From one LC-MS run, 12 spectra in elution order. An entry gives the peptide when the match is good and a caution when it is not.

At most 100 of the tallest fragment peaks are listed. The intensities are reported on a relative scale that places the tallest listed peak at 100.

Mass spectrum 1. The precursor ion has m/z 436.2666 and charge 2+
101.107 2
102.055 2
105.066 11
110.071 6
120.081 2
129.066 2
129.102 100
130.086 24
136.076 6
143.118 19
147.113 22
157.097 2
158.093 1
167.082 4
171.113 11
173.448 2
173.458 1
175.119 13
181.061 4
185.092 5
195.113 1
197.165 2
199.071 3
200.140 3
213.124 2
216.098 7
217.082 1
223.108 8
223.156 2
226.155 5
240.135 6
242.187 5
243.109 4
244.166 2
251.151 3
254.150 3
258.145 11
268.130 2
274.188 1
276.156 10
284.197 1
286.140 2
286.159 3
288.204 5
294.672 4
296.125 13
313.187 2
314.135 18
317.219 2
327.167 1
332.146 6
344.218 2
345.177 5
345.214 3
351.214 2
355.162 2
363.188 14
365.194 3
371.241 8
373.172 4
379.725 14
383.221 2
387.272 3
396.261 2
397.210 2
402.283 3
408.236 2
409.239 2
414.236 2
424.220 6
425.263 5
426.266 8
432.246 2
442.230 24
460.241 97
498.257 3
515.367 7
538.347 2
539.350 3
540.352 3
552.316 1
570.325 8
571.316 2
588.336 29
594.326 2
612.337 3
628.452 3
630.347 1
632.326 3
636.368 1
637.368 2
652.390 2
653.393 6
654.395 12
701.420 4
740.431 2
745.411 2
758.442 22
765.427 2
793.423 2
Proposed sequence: LGIKPSEK
Reliability: 99%
Precursor mass error: +1.4 ppm; From protein: UDP-N-acetylglucosamine--N-acetylmuramyl-(pentapeptide) pyrophosphoryl-undecaprenol N-acetylglucosamine transferase (murG, Q8R5N5); Location: 179-186; Organism: Fusobacterium nucleatum
Fragment ions:
imm(K)	101.107
imm(E)	102.055
y(1)-H2O	129.102
y(1)-NH3	130.086
a(2)	143.118
y(1)	147.113
internal-PS-CO	157.097
internal-PS-H2O	167.082
b(2)	171.113
internal-PS	185.092
internal-SE-H2O	199.071
internal-SE	217.082
internal-KP	226.155
y(2)-H2O	258.145
y(2)	276.156
b(3)	284.197
y(5)-NH3 2+	286.159
y(5) 2+	294.672
internal-PSE-H2O	296.125
internal-KPS	313.187
internal-PSE	314.135
y(3)-H2O	345.177
y(6) 2+	351.214
y(3)	363.188
y(7) 2+	379.725
internal-GIKP	396.261
y(4)-H2O	442.230
y(4)	460.241
y(5)-H2O	570.325
y(5)	588.336
y(6)	701.420
y(7)-H2O	740.431
y(7)	758.442
Probable second peptide in the scan: KLAEDGLK, charge 2, m/z 437.26; its peaks: b(2) 242.187, y(3) 317.219, y(4) 432.246, y(6) 632.326, y(7) 745.411

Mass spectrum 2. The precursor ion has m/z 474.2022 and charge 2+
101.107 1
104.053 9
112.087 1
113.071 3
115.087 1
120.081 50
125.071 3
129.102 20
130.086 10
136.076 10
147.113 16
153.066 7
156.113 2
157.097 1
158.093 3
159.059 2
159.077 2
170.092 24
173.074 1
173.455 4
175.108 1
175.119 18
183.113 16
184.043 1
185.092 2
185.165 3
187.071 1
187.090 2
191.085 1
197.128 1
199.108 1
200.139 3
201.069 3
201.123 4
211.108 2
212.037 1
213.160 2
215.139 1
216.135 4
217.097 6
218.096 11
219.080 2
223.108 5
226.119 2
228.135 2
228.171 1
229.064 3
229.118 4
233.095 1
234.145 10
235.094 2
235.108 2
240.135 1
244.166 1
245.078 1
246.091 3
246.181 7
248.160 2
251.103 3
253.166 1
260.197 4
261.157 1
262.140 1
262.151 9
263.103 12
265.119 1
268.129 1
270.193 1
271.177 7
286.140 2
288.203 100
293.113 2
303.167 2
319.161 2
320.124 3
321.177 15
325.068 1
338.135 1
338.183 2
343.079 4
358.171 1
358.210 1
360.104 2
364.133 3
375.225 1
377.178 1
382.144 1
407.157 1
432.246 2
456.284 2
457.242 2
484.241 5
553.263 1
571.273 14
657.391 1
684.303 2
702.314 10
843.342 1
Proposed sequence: NMMSYSSK
Reliability: 99%
Precursor mass error: +1.1 ppm; From protein: ABC transporter, substrate-binding protein, family 5 (oppA, D5RFD6); Location: 422-429; Organism: Fusobacterium nucleatum
Fragment ions:
imm(K)	101.107
imm(M)	104.053
y(1)-H2O	129.102
y(1)-NH3	130.086
imm(Y)	136.076
y(1)	147.113
y(2)-H2O	216.135
a(2)	218.096
b(2)-NH3	229.064
y(2)	234.145
b(2)	246.091
y(5) 2+	286.140
y(3)-H2O	303.167
internal-SYS-H2O	320.124
y(3)	321.177
internal-SYS	338.135
b(3)-NH3	360.104
internal-MSY-H2O	364.133
internal-MSY	382.144
y(4)	484.241
y(5)-H2O	553.263
y(5)	571.273
y(6)-H2O	684.303
y(6)	702.314

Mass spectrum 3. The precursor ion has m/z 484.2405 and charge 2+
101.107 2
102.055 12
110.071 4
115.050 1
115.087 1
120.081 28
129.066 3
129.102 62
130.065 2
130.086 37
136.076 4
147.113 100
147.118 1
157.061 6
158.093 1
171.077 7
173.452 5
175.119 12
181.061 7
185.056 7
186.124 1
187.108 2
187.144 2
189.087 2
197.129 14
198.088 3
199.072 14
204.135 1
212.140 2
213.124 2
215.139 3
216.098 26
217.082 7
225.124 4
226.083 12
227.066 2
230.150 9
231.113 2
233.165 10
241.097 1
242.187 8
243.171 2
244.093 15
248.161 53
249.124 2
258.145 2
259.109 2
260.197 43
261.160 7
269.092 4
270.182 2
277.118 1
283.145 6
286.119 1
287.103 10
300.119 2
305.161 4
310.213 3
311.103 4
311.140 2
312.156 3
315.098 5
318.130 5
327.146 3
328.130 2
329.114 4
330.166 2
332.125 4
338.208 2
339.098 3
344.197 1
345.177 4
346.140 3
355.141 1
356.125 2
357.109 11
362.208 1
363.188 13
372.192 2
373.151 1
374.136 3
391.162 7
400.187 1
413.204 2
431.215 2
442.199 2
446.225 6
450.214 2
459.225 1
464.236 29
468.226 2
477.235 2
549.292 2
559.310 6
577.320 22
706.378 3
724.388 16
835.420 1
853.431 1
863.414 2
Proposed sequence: NEFLTDTK
Reliability: 99%
Precursor mass error: +0.6 ppm; From protein: Large ribosomal subunit assembly factor BipA (typA, D5RAP1); Location: 453-460; Organism: Fusobacterium nucleatum
Fragment ions:
imm(K)	101.107
imm(E)	102.055
imm(F)	120.081
y(1)-H2O	129.102
y(1)-NH3	130.086
y(1)	147.113
internal-LT-CO	187.144
internal-TD-CO	189.087
internal-LT-H2O	197.129
internal-TD-H2O	199.072
internal-LT	215.139
a(2)	216.098
internal-TD	217.082
b(2)-H2O	226.083
b(2)-NH3	227.066
y(2)-H2O	230.150
internal-FL-CO	233.165
b(2)	244.093
y(2)	248.161
internal-EF-CO	249.124
internal-EF-H2O	259.109
internal-FL	261.160
internal-EF	277.118
internal-TDT-H2O	300.119
internal-LTD-H2O	312.156
internal-TDT	318.130
internal-LTD	330.166
internal-FLT-H2O	344.197
y(3)-H2O	345.177
internal-FLT	362.208
y(3)	363.188
b(3)-H2O	373.151
b(3)-NH3	374.136
b(3)	391.162
internal-LTDT	431.215
y(4)-H2O	446.225
y(4)	464.236
internal-FLTD	477.235
y(5)-H2O	559.310
y(5)	577.320
y(6)-H2O	706.378
y(6)	724.388
y(7)-H2O	835.420
y(7)	853.431

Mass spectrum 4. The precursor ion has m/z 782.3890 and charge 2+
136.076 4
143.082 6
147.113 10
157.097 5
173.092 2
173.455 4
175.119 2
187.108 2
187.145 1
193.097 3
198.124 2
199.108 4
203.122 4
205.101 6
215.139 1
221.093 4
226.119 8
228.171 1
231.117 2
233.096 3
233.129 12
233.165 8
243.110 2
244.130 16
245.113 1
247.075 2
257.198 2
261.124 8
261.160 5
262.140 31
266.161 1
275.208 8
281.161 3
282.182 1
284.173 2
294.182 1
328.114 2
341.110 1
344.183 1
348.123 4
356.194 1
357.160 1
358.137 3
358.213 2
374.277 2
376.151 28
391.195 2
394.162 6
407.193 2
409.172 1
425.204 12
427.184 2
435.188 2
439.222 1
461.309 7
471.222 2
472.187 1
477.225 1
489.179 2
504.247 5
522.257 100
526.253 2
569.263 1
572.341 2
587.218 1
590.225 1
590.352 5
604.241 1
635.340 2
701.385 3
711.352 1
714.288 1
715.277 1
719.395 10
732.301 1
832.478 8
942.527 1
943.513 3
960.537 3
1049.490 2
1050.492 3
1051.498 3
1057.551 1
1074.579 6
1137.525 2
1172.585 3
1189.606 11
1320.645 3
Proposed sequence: AATMDNQIEESVKK
Reliability: 99%
Precursor mass error: +1.5 ppm; From protein: tRNA-2-methylthio-N(6)-dimethylallyladenosine synthase (miaB, Q8RG43); Location: 341-354; Organism: Fusobacterium nucleatum
Fragment ions:
b(2)	143.082
y(1)	147.113
b(3)-H2O	226.119
b(3)	244.130
y(2)-H2O	257.198
y(2)	275.208
internal-TMD	348.123
internal-NQI	356.194
b(4)-H2O	357.160
internal-DNQ	358.137
y(3)	374.277
y(4)	461.309
internal-DNQI	471.222
b(5)-H2O	472.187
internal-MDNQ	489.179
y(5)-H2O	572.341
b(6)-NH3	587.218
y(5)	590.352
b(6)	604.241
y(6)-H2O	701.385
y(12) 2+	711.352
b(7)-H2O	714.288
b(7)-NH3	715.277
y(6)	719.395
b(7)	732.301
y(7)	832.478
y(8)-H2O	942.527
y(8)-NH3	943.513
y(8)	960.537
y(9)-NH3	1057.551
y(9)	1074.579
y(10)-NH3	1172.585
y(10)	1189.606
y(11)	1320.645

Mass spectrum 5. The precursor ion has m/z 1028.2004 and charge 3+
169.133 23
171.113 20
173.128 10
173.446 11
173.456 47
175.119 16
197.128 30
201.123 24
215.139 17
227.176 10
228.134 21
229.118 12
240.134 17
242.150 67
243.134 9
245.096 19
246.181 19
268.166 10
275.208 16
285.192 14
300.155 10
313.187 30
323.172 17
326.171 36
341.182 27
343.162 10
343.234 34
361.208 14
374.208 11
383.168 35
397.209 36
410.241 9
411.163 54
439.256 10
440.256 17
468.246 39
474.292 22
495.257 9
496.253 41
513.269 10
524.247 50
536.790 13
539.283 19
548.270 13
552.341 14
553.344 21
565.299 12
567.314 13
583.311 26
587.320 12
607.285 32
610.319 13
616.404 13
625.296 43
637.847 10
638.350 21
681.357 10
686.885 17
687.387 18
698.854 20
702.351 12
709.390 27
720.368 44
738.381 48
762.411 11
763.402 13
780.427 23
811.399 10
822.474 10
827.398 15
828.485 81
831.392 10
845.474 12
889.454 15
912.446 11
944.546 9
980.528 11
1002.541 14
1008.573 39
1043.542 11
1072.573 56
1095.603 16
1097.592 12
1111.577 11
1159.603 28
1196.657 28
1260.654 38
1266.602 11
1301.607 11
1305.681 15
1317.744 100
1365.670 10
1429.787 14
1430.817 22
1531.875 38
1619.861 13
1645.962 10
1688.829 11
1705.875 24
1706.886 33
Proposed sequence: VAAAPVEAAPAATATTGGTTITSPM[Oxidation]PGSILDVK
Reliability: 90%
Precursor mass error: -3.6 ppm; From protein: Putative glutaconyl-CoA decarboxylase subunit gamma (HMPREF0397_0762, D5RC27); Location: 48-80; Organism: Fusobacterium nucleatum
Fragment ions:
b(2)	171.113
internal-AAP	240.134
b(3)	242.150
y(2)	246.181
internal-APV	268.166
a(4)	285.192
internal-VEA	300.155
b(4)	313.187
internal-PVE	326.171
internal-PAAT	341.182
y(3)	361.208
internal-APVE	397.209
b(5)	410.241
internal-PVEAA	468.246
y(4)	474.292
internal-PAATAT	513.269
y(10) 2+	536.790
internal-PVEAAP	565.299
internal-PGSILD	583.311
b(7)	638.350
b(8)	709.390
b(9)-H2O	762.411
b(9)	780.427
y(8)	828.485
y(10)-CH4SO	1008.573
y(10)	1072.573
y(11)-CH4SO	1095.603
y(11)	1159.603
y(12)-CH4SO	1196.657
y(12)	1260.654

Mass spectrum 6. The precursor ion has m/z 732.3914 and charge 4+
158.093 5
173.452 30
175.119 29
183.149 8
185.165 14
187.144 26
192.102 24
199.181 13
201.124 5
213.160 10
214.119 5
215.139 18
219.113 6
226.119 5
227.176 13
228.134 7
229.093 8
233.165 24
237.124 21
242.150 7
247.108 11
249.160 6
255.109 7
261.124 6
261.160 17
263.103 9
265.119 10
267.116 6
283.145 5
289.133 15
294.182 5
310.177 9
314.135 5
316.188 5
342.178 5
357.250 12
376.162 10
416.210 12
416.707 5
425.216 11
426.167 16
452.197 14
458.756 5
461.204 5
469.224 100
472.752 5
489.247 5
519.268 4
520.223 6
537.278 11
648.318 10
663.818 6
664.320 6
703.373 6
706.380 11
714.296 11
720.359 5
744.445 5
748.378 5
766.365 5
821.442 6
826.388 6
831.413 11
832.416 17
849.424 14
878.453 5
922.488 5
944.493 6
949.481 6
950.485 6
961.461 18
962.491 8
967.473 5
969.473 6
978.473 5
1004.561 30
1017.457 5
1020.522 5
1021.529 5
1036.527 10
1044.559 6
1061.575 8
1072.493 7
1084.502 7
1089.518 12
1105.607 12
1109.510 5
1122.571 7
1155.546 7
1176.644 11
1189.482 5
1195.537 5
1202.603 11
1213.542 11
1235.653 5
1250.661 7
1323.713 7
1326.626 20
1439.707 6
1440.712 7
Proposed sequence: IAHTNPNTLVIVDNTFATPYMQKPLK
Reliability: 45%
Next best: LAHTNPNTLVIVDNTFATPYMQKPLK (45%)
Leucine and isoleucine cannot be told apart here.
Fragment ions for the leading candidate:
y(3)	357.250
b(8)-H2O 2+	416.210
b(8) 2+	425.216
b(9)-H2O 2+	472.752
b(5)-H2O	519.268
b(5)	537.278
y(6)	744.445
b(7)	748.378
b(8)-H2O	831.413
b(8)	849.424
b(9)-H2O	944.493
y(8)	1004.561
b(10)	1061.575
y(9)	1105.607
y(10)	1176.644
y(11)	1323.713
Probable second peptide in the scan: FLLQEEVNDLSR, charge 2, m/z 731.88; its peaks: y(1) 175.119, b(2) 261.160, y(6) 703.373, y(7) 832.416, y(8) 961.461, y(9) 1089.518, y(10) 1202.603

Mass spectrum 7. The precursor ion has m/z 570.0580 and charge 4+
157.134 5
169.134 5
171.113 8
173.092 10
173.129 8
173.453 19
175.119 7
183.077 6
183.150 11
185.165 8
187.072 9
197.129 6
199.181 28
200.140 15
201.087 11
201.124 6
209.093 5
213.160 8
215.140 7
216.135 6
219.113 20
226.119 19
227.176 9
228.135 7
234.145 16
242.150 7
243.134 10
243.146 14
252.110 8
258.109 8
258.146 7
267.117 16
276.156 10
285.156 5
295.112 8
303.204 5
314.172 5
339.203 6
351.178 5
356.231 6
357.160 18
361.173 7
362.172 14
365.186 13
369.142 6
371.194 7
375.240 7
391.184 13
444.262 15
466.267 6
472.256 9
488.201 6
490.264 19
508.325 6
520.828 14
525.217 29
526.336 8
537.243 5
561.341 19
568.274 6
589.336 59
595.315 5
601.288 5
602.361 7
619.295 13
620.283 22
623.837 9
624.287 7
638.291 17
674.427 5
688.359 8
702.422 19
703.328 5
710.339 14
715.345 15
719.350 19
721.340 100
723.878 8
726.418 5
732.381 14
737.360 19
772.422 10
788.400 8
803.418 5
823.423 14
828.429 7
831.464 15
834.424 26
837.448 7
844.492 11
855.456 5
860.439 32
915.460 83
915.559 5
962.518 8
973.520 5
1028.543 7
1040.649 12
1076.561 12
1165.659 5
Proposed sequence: KVFDVIEAEGLNKLPVC[Carbamidomethyl]MSK
Reliability: 99%
Precursor mass error: +5.3 ppm; From protein: Formate--tetrahydrofolate ligase (fhs, Q8RHF4); Location: 457-476; Organism: Fusobacterium nucleatum
Fragment ions:
y(2)-H2O	216.135
y(2)	234.145
internal-AEG	258.109
internal-GLN	285.156
internal-IEA	314.172
internal-LNK	356.231
internal-PVC[Carbamidomethyl]	357.160
y(6) 2+	361.173
internal-VFD	362.172
y(3)	365.186
internal-AEGL	371.194
b(3)	375.240
b(4)-H2O	472.256
internal-PVC[Carbamidomethyl]M	488.201
b(4)	490.264
y(4)	525.217
a(5)	561.341
b(5)	589.336
y(11) 2+	623.837
y(5)	624.287
a(6)	674.427
y(12) 2+	688.359
b(6)	702.422
y(6)-H2O	703.328
y(6)	721.340
y(13) 2+	723.878
y(14) 2+	788.400
b(7)	831.464
y(7)	834.424
y(8)	962.518
y(9)	1076.561

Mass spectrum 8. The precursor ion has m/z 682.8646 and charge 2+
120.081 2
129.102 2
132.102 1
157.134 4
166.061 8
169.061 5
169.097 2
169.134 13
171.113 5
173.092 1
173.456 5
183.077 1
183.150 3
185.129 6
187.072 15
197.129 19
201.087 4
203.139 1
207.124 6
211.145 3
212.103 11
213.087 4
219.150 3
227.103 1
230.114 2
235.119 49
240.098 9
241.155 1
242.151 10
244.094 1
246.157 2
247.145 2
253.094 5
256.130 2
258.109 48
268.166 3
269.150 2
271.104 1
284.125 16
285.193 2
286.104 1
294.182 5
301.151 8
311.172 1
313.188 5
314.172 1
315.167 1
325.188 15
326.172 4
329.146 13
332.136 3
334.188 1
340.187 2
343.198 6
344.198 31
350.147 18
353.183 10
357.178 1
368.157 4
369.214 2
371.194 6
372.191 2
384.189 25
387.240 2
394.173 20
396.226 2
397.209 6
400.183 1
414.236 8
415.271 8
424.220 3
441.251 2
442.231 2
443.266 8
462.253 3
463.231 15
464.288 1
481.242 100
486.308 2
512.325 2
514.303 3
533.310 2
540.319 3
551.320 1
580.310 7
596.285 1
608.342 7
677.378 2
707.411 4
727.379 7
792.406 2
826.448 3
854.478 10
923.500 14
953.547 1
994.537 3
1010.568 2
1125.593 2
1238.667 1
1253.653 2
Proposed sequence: EGALAPVFVPHDL
Reliability: 99%
Precursor mass error: +0.8 ppm; From protein: Uncharacterized protein (HMPREF0397_0641, D5RBQ6); Location: 60-72; Organism: Fusobacterium nucleatum
Fragment ions:
imm(F)	120.081
y(1)	132.102
b(2)-H2O	169.061
b(2)	187.072
a(3)	230.114
b(3)-H2O	240.098
internal-GAL	242.151
b(3)	258.109
internal-APV	268.166
internal-GALA	313.188
internal-VPH	334.188
a(4)	343.198
internal-PVF	344.198
internal-PHD	350.147
b(4)-H2O	353.183
b(4)	371.194
y(3)	384.189
a(5)	414.236
b(5)-H2O	424.220
b(5)	442.231
internal-PVFV	443.266
y(8) 2+	462.253
y(4)-H2O	463.231
y(4)	481.242
internal-PVFVP	540.319
y(5)	580.310
internal-PVFVPH	677.378
y(6)	727.379
y(7)	826.448
y(8)	923.500
y(9)	994.537

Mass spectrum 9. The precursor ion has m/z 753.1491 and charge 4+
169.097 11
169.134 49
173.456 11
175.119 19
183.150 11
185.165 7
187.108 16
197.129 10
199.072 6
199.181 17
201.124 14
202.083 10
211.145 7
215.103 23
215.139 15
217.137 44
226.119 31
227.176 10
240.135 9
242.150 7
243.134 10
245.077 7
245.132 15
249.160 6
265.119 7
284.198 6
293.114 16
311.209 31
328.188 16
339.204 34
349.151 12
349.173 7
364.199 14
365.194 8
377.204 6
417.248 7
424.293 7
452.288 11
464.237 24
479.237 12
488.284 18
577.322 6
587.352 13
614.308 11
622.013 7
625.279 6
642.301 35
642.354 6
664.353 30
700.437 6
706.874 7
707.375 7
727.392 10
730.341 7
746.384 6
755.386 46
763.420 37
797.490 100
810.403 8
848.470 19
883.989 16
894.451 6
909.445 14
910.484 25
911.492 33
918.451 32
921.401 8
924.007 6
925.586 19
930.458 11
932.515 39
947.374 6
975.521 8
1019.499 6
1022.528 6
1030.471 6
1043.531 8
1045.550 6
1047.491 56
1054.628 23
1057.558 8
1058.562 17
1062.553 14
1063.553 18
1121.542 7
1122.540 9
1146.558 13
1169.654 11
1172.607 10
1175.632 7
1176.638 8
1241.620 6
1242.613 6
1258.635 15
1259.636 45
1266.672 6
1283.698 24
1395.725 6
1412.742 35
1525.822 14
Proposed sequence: AGVHNYIYEVPAGLIENDEKPIVALER
Reliability: 99%
Precursor mass error: +2.2 ppm; From protein: Hydrolase, NUDIX family (HMPREF0397_0577, D5RBJ2); Location: 55-81; Organism: Fusobacterium nucleatum
Fragment ions:
internal-PA	169.097
internal-VP-CO	169.134
y(1)	175.119
internal-PI-CO	183.150
internal-VP	197.129
internal-LI-CO	199.181
internal-PI	211.145
internal-IE-CO	215.139
internal-PAG	226.119
internal-LI	227.176
internal-AGL	242.150
internal-IE	243.134
internal-DE	245.077
internal-YE-CO	265.119
internal-GLI	284.198
internal-YE	293.114
internal-PAGL	339.204
b(4)	365.194
y(3)	417.248
internal-PAGLI	452.288
b(5)	479.237
y(4)	488.284
y(5)	587.352
a(6)	614.308
y(17) 3+	622.013
b(6)-NH3	625.279
b(6)	642.301
y(11) 2+	642.354
y(6)	700.437
y(12) 2+	706.874
y(12) 2+ isotope	707.375
a(7)	727.392
b(7)	755.386
y(13) 2+	763.420
y(7)	797.490
y(15) 2+	848.470
y(16) 2+	883.989
b(8)	918.451
y(17)-NH3 2+	924.007
y(8)	925.586
y(17) 2+	932.515
a(9)	1019.499
b(9)-NH3	1030.471
b(9)	1047.491
y(9)	1054.628
b(10)	1146.558
y(10)	1169.654
y(21)-H2O 2+	1175.632
y(11)-NH3	1266.672
y(11)	1283.698
y(12)-NH3	1395.725
y(12)	1412.742
y(13)	1525.822

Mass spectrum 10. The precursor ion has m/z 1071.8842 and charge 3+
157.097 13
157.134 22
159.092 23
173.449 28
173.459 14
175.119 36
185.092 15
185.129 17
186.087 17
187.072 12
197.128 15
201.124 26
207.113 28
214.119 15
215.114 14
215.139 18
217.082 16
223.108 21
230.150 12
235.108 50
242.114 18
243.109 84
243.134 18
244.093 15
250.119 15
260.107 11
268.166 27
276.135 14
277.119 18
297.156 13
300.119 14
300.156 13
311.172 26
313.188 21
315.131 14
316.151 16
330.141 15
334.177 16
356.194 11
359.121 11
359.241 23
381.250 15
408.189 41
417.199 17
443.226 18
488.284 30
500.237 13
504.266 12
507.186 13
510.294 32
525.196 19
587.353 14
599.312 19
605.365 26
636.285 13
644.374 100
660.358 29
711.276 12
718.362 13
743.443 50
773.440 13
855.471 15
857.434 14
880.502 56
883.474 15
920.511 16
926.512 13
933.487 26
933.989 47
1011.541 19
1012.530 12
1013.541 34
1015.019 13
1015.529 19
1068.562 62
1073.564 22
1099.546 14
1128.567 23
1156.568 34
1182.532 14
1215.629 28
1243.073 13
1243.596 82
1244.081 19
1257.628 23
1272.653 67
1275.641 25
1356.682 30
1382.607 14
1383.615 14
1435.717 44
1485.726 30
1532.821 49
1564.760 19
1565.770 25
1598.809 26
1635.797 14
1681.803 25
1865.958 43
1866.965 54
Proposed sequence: GGQISLTSEVVNYPGILEISGSEFMTQTKK
Reliability: 90%
Precursor mass error: +1.0 ppm; From protein: Putative alkyl hydroperoxide reductase F subunit (trxB, D5RDF1); Location: 39-68; Organism: Fusobacterium nucleatum
Fragment ions:
a(3)	215.114
b(3)	243.109
internal-PGI	268.166
internal-VVN	313.188
internal-SEV	316.151
b(4)	356.194
internal-PGIL	381.250
internal-TSEV	417.199
b(5)	443.226
internal-PGILE	510.294
y(5)-H2O	587.353
y(5)	605.365
y(7)	883.474
y(17) 2+	933.487
y(17) 2+ isotope	933.989
y(18) 2+	1015.019
y(18) 2+ isotope	1015.529
y(9)	1099.546
y(10)	1156.568
y(11)	1243.596
y(12)	1356.682
y(13)	1485.726
y(14)	1598.809
y(17)	1865.958
y(17) isotope	1866.965

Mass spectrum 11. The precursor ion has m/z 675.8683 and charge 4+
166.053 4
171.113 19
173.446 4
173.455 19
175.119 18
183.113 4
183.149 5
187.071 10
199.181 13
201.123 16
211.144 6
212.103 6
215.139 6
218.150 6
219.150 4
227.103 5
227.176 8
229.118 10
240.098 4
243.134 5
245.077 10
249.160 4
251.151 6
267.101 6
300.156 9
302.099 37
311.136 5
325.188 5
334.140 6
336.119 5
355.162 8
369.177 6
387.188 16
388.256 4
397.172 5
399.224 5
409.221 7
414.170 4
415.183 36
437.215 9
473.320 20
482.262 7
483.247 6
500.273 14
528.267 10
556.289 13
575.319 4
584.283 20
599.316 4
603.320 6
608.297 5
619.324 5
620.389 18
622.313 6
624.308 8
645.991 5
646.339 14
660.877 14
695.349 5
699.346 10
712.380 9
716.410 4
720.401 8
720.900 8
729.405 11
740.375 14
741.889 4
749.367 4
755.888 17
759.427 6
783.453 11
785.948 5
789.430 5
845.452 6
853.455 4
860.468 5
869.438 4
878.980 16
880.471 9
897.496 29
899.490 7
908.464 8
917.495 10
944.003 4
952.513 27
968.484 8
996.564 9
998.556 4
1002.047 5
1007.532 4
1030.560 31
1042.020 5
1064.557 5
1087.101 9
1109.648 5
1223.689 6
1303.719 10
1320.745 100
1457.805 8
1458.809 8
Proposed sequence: IGEDIIGVFGELHPNLVNYFGIKR
Reliability: 99%
Precursor mass error: +0.2 ppm; From protein: Phenylalanine--tRNA ligase beta subunit (pheT, Q8RHB5); Location: 655-678; Organism: Fusobacterium nucleatum
Fragment ions:
b(2)	171.113
y(1)	175.119
internal-GE	187.071
internal-II-CO	199.181
internal-DI-CO	201.123
internal-PN	212.103
internal-EL-CO	215.139
internal-II	227.176
internal-DI	229.118
internal-EL	243.134
internal-ED	245.077
internal-LH	251.151
b(3)	300.156
internal-GED	302.099
internal-PNL	325.188
internal-FGE	334.140
a(4)	387.188
b(4)-H2O	397.172
internal-DIIG	399.224
b(4)	415.183
internal-GELH	437.215
y(4)	473.320
a(5)	500.273
b(5)	528.267
y(5)	620.389
y(11) 2+	660.877
y(12) 2+	729.405
y(6)	783.453
y(13) 2+	785.948
y(15) 2+	878.980
y(7)-NH3	880.471
y(7)	897.496
y(16)-NH3 2+	944.003
y(16) 2+	952.513
y(8)	996.564
y(17) 2+	1002.047
y(18) 2+	1030.560
y(19) 2+	1087.101
y(9)	1109.648
y(10)	1223.689
y(11)-NH3	1303.719
y(11)	1320.745
y(12)	1457.805
y(12) isotope	1458.809
Probable second peptide in the scan: GFREILEGKHDDIPEQAFLYVGTIEEAVAK, charge 5, m/z 675.75; its peaks: y(2) 218.150, y(4) 388.256, y(6) 646.339, b(6) 716.410, y(7) 759.427, b(7) 845.452, y(8) 860.468, y(9) 917.495

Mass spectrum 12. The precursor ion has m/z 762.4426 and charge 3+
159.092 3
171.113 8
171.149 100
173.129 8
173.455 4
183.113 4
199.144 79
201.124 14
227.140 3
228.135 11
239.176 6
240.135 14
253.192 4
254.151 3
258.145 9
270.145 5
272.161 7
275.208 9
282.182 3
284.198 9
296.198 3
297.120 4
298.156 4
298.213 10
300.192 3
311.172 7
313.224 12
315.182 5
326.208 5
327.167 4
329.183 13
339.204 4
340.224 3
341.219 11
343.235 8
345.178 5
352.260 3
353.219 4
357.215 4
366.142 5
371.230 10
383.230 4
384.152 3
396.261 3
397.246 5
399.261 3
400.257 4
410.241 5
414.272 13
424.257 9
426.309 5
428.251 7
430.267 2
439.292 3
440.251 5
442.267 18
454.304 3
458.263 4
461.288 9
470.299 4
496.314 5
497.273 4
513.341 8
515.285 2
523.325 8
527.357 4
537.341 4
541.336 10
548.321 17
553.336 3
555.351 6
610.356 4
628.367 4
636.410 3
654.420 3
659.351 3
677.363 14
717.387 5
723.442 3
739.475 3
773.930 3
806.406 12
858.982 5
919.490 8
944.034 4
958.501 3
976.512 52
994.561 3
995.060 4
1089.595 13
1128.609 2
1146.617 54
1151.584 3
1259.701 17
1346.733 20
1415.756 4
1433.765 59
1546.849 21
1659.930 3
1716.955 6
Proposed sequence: VVVTGLGLISSLGIGLEESWKK
Reliability: 99%
Precursor mass error: +0.8 ppm; From protein: 3-oxoacyl-[acyl-carrier-protein] synthase 2 (fabF, D5RC74); Location: 4-25; Organism: Fusobacterium nucleatum
Fragment ions:
imm(W)	159.092
internal-GL	171.113
a(2)	171.149
internal-VT-CO	173.129
internal-VT-H2O	183.113
b(2)	199.144
internal-VT	201.124
internal-GLG	228.135
internal-VTG-H2O	240.135
internal-TGL-H2O	254.151
internal-VTG	258.145
internal-TGL	272.161
y(2)	275.208
internal-VVT-H2O	282.182
internal-LGL	284.198
b(3)	298.213
internal-VVT	300.192
internal-WK	315.182
internal-TGLG	329.183
internal-GLGL	341.219
internal-SSLG	345.178
internal-VVTG	357.215
internal-VTGL	371.230
b(4)	399.261
y(3)	461.288
y(4)	548.321
y(5)-H2O	659.351
y(5)	677.363
y(13) 2+	717.387
b(8)	739.475
y(14) 2+	773.930
y(6)	806.406
y(16) 2+	858.982
y(7)	919.490
y(18) 2+	944.034
y(8)-H2O	958.501
y(8)	976.512
y(19) 2+	994.561
y(19) 2+ isotope	995.060
y(9)	1089.595
y(10)-H2O	1128.609
y(10)	1146.617
y(11)	1259.701
y(12)	1346.733
y(13)-H2O	1415.756
y(13)	1433.765
y(14)	1546.849
y(15)	1659.930
y(16)	1716.955

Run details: Derived from Fusobacterium nucleatum subsp. nucleatum ATCC 23726. The study maps transcript 5' and 3' ends in Fusobacterium nucleatum and characterises FoxJ, a sigma E-dependent small RNA. Proteomics compared cells overexpressing FoxJ from a plasmid with empty-plasmid controls, by analysis of an excised SDS gel band and by label-free total proteome analysis. Sample details: strain: ATCC 23726; material: cells; genome: NZ_CP028109.1. The protease here was trypsin. Instrument used: Orbitrap Fusion. Fragmentation used: HCD.